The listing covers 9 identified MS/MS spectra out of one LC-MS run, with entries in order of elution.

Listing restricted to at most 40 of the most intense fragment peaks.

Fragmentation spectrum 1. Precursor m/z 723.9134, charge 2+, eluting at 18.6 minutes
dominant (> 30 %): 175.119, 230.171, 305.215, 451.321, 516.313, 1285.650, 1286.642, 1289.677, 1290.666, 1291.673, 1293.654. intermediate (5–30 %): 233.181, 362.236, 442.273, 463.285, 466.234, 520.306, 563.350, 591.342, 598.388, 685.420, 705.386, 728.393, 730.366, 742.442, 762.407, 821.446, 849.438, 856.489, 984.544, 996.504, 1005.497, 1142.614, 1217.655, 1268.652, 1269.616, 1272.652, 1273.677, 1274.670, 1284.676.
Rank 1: (tmtpro)-GTGANGSFK(tmtpro)
Posterior probability: 99%
Could also be: nothing close
Theoretical neutral mass: 1445.8124 Da
From protein: Histone H1.10 (H1-10, Q92522)
Peak annotations: 451.321 -> y1, 598.388 -> y2, 685.420 -> y3, 742.442 -> y4, 856.489 -> y5, 984.544 -> y7, 362.236 -> b1, 463.285 -> b2, 520.306 -> b3, 591.342 -> b4, 705.386 -> b5, 762.407 -> b6, 849.438 -> b7, 996.504 -> b8, 563.350 -> a4, 821.446 -> a7, 305.215 -> intact tag

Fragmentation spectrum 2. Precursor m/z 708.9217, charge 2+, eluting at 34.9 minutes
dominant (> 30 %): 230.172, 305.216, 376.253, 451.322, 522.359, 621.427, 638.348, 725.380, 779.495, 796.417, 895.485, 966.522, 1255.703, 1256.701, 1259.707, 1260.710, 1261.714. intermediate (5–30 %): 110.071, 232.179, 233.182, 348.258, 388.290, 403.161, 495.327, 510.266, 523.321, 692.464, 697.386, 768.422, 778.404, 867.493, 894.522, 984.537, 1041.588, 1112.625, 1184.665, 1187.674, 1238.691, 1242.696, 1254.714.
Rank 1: (tmtpro)-AFDSAVAK(tmtpro)
Posterior probability: 99%
Could also be: nothing close
Theoretical neutral mass: 1415.8270 Da
From protein: MICOS complex subunit MIC60 (IMMT, Q16891)
Peak annotations: 451.322 -> y1, 522.359 -> y2, 621.427 -> y3, 692.464 -> y4, 779.495 -> y5, 894.522 -> y6, 1041.588 -> y7, 376.253 -> b1, 523.321 -> b2, 638.348 -> b3, 725.380 -> b4, 796.417 -> b5, 895.485 -> b6, 966.522 -> b7, 778.404 -> b5-H2O, 348.258 -> a1, 495.327 -> a2, 697.386 -> a4, 768.422 -> a5, 867.493 -> a6, 305.216 -> intact tag

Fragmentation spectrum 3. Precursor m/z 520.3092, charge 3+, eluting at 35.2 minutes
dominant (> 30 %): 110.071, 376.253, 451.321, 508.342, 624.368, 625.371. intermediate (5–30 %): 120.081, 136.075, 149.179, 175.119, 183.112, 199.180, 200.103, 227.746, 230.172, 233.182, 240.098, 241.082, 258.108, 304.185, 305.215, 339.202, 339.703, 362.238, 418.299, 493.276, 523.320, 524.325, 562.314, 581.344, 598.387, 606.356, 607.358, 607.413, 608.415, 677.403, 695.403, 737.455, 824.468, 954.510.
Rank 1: (tmtpro)-AFTAQEVGK(tmtpro)
Posterior probability: 99%
Could also be: nothing close
Theoretical neutral mass: 1557.9012 Da
From protein: U6 snRNA (guanine-N(2))-methyltransferase THUMPD2 (THUMPD2, Q9BTF0)
Peak annotations: 451.321 -> y1, 508.342 -> y2, 607.413 -> y3, 376.253 -> b1, 523.320 -> b2, 624.368 -> b3, 695.403 -> b4, 606.356 -> b3-H2O, 677.403 -> b4-H2O, 200.103 -> int(AQ), 240.098 -> int(QE-H2O), 258.108 -> int(QE), 120.081 -> imm F, 305.215 -> intact tag

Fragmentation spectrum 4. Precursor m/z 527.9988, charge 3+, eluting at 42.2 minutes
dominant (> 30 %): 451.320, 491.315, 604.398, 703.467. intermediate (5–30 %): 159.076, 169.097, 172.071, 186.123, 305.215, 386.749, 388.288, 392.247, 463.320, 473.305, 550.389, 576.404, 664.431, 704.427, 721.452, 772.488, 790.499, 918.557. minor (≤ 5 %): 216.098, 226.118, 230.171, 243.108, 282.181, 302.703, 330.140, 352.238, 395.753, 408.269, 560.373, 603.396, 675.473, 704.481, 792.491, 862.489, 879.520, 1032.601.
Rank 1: (tmtpro)-SVLVSAGNVK(tmtpro)
Posterior probability: 99%
Could also be: nothing close
Theoretical neutral mass: 1580.9747 Da
From protein: Cytoplasmic dynein 1 heavy chain 1 (DYNC1H1, Q14204)
Peak annotations: 451.320 -> y1, 550.389 -> y2, 664.431 -> y3, 721.452 -> y4, 792.491 -> y5, 879.520 -> y6, 392.247 -> b1, 491.315 -> b2, 604.398 -> b3, 703.467 -> b4, 790.499 -> b5, 918.557 -> b7, 1032.601 -> b8, 704.427 -> y4-NH3, 862.489 -> y6-NH3, 473.305 -> b2-H2O, 772.488 -> b5-H2O, 463.320 -> a2, 576.404 -> a3, 675.473 -> a4, 159.076 -> int(SA), 172.071 -> int(GN), 216.098 -> int(SAG), 243.108 -> int(AGN), 330.140 -> int(SAGN), 305.215 -> intact tag

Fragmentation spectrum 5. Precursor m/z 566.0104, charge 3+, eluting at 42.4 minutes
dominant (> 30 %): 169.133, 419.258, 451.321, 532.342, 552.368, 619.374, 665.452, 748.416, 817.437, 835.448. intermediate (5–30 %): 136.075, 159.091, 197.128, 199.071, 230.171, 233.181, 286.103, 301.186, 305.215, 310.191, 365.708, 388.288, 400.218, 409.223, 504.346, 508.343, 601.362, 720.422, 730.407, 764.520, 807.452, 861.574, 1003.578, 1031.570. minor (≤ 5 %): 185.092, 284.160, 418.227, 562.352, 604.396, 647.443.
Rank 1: (tmtpro)-NLSESPVITK(tmtpro)
Posterior probability: 99%
Could also be: nothing close
Theoretical neutral mass: 1695.0064 Da
From protein: Nucleosome-remodeling factor subunit BPTF (BPTF, Q12830)
Peak annotations: 451.321 -> y1, 552.368 -> y2, 665.452 -> y3, 764.520 -> y4, 861.574 -> y5, 419.258 -> b1, 532.342 -> b2, 619.374 -> b3, 748.416 -> b4, 835.448 -> b5, 1031.570 -> b7, 647.443 -> y3-H2O, 601.362 -> b3-H2O, 730.407 -> b4-H2O, 817.437 -> b5-H2O, 504.346 -> a2, 720.422 -> a4, 807.452 -> a5, 1003.578 -> a7, 169.133 -> int(PV-CO), 185.092 -> int(SP), 197.128 -> int(PV), 284.160 -> int(SPV), 305.215 -> intact tag

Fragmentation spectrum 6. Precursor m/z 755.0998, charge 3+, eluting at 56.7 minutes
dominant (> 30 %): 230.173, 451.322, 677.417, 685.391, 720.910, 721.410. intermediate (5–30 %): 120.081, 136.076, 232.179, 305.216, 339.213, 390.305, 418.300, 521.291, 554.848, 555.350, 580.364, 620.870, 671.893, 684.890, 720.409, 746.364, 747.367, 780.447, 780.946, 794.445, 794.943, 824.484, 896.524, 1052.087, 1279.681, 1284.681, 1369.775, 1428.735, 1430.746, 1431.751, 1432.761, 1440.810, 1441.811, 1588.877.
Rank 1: (tmtpro)-IK(tmtpro)EEMEAFPEK(tmtpro)
Posterior probability: 99%
Could also be: nothing close
Theoretical neutral mass: 2262.2751 Da
From protein: Proteasome assembly chaperone 4 (PSMG4, Q5JS54)
Peak annotations: 451.322 -> y1, 580.364 -> y2, 677.417 -> y3, 339.213 -> y3++, 824.484 -> y4, 418.300 -> b1, 554.848 -> b4++, 684.890 -> b6++, 720.409 -> b7++, 390.305 -> a1, 120.081 -> imm F, 305.216 -> intact tag

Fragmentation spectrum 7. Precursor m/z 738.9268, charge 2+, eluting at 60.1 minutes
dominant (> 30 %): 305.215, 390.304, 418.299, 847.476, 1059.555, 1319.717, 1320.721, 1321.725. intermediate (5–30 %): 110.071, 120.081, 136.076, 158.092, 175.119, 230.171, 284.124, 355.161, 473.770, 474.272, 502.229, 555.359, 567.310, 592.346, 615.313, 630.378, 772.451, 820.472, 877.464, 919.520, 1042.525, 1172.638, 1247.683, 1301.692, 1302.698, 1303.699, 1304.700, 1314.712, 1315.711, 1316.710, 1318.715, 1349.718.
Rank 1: (tmtpro)-IPDAAFIQAAR
Posterior probability: 99%
Could also be: nothing close
Theoretical neutral mass: 1475.8421 Da
From protein: Intron Large complex component GCFC2 (GCFC2, P16383)
Peak annotations: 175.119 -> y1, 847.476 -> y8, 1059.555 -> y10, 418.299 -> b1, 630.378 -> b3, 772.451 -> b5, 919.520 -> b6, 158.092 -> y1-NH3, 1042.525 -> y10-NH3, 390.304 -> a1, 284.124 -> int(PDA), 355.161 -> int(PDAA), 502.229 -> int(PDAAF), 615.313 -> int(PDAAFI), 120.081 -> imm F, 305.215 -> intact tag

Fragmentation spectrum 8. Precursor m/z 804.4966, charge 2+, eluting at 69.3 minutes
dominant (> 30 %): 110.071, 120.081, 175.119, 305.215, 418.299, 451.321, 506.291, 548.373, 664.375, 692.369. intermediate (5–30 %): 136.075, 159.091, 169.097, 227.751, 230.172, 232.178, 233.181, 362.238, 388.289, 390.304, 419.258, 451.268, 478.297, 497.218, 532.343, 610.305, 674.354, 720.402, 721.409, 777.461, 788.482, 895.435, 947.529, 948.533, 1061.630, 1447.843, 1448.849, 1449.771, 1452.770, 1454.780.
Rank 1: (tmtpro)-NSIGRDIPK(tmtpro)
Posterior probability: 90%
Could also be: nothing close
Theoretical neutral mass: 1606.9652 Da
From protein: Large ribosomal subunit protein uL1m (MRPL1, Q9BYD6)
Peak annotations: 451.321 -> y1, 548.373 -> y2, 419.258 -> b1, 506.291 -> b2, 947.529 -> b6, 478.297 -> a2, 305.215 -> intact tag

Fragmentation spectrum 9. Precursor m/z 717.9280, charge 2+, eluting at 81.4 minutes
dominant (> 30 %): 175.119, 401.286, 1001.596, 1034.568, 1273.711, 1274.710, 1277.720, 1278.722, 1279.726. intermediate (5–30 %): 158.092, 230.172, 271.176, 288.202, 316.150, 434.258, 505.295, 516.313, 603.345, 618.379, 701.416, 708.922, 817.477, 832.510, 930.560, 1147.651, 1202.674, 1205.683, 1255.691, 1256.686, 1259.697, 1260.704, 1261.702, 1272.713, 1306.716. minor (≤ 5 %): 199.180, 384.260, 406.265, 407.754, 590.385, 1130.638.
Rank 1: (tmtpro)-EAITLSDLLR
Posterior probability: 99%
Could also be: nothing close
Theoretical neutral mass: 1433.8414 Da
From protein: TATA box-binding protein-associated factor RNA polymerase I subunit B (TAF1B, Q53T94)
Peak annotations: 175.119 -> y1, 288.202 -> y2, 401.286 -> y3, 516.313 -> y4, 603.345 -> y5, 817.477 -> y7, 930.560 -> y8, 1001.596 -> y9, 434.258 -> b1, 505.295 -> b2, 618.379 -> b3, 832.510 -> b5, 1034.568 -> b7, 1147.651 -> b8, 158.092 -> y1-NH3, 271.176 -> y2-NH3, 384.260 -> y3-NH3, 701.416 -> b4-H2O, 406.265 -> a1, 590.385 -> a3, 708.922 -> precursor-H2O++, 316.150 -> int(LSD)

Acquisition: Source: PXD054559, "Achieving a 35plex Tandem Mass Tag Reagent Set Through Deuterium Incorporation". Sample species: Homo sapiens. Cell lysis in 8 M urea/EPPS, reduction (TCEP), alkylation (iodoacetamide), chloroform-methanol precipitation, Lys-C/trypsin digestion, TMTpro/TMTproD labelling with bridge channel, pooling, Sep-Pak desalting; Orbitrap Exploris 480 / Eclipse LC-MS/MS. The sample: material: cells. Digestion of the proteins employed trypsin. For these spectra the fragmentation method was HCD.